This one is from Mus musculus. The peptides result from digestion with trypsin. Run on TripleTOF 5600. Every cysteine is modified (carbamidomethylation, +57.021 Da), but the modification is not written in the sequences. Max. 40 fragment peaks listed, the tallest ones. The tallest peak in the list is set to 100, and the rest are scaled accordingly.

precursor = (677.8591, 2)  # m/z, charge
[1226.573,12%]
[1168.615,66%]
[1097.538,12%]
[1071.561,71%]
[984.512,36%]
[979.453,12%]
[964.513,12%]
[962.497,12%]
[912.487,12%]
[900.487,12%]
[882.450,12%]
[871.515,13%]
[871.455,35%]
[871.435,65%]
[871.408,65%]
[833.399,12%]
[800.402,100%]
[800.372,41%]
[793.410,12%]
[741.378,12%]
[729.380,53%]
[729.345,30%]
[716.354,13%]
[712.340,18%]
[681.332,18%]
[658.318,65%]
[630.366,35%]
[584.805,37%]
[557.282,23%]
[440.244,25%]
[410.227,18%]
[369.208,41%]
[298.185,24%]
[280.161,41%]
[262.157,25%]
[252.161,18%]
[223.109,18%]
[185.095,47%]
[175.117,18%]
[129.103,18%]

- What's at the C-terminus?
  Arginine, symbol R.

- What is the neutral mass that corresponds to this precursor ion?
  Computed: 1353.704 Da. Method: (m/z − 1.00728) × 2.

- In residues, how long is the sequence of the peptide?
  14 residues in total.

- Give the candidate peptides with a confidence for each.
  SVPSIAAATGTHSR
Reliability: 99%

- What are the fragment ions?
  y8 800.402 | y11 1071.561 | y12 1168.615 | y6 658.318 | y9 871.435 | y12(2+) 584.805 | y10 984.512 | y5 557.282 | y1 175.117 | y7-NH3 712.340